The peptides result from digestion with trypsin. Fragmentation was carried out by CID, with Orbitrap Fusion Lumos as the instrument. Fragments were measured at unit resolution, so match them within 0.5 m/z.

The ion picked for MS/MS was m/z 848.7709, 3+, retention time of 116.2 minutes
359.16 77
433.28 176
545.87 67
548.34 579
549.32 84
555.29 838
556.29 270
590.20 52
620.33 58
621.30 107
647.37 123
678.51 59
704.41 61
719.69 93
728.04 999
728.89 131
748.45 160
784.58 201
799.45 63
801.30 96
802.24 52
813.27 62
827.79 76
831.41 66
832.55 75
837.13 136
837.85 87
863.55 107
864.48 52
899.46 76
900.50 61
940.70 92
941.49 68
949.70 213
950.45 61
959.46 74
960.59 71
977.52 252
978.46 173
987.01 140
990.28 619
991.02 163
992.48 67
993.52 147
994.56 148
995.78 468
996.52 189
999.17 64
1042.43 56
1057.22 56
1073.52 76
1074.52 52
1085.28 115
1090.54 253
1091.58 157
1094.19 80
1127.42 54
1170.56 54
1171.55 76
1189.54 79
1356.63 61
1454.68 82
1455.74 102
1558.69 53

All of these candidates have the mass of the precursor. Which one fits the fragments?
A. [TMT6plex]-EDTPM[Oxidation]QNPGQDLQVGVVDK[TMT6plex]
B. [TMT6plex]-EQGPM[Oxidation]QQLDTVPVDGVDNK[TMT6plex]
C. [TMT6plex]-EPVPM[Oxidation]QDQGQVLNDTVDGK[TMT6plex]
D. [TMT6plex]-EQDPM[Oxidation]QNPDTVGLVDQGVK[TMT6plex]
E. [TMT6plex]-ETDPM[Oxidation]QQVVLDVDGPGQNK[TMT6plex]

Answer: C
b and y ions with a match: 4 for A, 3 for B, 16 for C, 2 for D and 3 for E.

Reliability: secure
Identified fragments:
y2	433.28
y3	548.34
y4	647.37
y5	748.45
y6	863.55
y7	977.52
y8	1090.54
y8++	545.87
y9	1189.54
y16++	995.78
b1	359.16
b3	555.29
b5	799.45
b7	1042.43
b8	1170.56
b10++	678.51
b11	1454.68
b11++	728.04
b12++	784.58
b15++	949.70
b16++	999.17
y7-H2O	959.46
y8-NH3	1073.52
b13-H2O++	832.55
b15-H2O++	940.70
b16-H2O++	990.28
b18++ or y18-NH3++	1085.28
y3 M+1	549.32
b3 M+1	556.29
y7 M+1	978.46
y8-NH3 M+1	1074.52
y8 M+1	1091.58